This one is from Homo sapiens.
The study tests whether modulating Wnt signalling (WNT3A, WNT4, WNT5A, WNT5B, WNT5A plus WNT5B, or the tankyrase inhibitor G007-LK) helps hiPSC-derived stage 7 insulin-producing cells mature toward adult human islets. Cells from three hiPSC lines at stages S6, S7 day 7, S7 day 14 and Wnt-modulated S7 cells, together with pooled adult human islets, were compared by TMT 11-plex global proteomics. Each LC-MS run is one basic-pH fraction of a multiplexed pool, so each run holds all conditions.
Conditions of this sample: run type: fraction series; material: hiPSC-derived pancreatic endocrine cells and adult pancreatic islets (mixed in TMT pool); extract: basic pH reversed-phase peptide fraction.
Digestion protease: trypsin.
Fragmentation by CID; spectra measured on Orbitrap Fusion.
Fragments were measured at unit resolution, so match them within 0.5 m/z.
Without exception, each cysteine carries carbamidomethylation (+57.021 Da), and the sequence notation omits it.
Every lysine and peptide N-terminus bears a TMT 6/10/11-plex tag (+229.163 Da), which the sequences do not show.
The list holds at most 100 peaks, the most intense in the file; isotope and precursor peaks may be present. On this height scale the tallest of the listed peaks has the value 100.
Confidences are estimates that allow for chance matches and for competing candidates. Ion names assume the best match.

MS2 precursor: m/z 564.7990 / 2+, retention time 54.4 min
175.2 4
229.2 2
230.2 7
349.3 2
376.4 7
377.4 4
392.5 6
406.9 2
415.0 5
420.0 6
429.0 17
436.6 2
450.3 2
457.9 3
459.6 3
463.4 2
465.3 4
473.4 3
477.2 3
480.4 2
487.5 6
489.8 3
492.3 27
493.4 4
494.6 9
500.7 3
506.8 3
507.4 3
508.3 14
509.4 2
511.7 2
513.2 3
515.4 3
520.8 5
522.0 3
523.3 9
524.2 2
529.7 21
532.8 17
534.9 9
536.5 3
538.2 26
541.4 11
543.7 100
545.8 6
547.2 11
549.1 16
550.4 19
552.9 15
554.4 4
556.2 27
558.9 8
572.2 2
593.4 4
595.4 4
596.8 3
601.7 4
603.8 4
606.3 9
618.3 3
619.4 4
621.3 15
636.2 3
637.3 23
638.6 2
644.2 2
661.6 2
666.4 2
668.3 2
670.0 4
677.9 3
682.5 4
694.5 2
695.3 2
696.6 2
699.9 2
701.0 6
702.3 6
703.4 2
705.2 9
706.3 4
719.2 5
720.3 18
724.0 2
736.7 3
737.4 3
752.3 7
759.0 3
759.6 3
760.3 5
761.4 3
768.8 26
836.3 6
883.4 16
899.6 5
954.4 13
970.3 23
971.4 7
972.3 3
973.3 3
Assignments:
175.2 → y1 +R
508.3 → y4 +VYA
637.3 → y5 +E
752.3 → y6 +D
492.3 → b2 +FD
621.3 → b3 +E
720.3 → b4 +V
883.4 → b5 +Y
954.4 → b6 +A
702.3 → b4-H2O
349.3 → a1
493.4 → b2 isotope
509.4 → y4 isotope
703.4 → b4-H2O isotope
Top candidate: FDEVYAR [confident, 99%]
Modifications: only the fixed ones | Error: +1.8 ppm | Intensity explained: 20% | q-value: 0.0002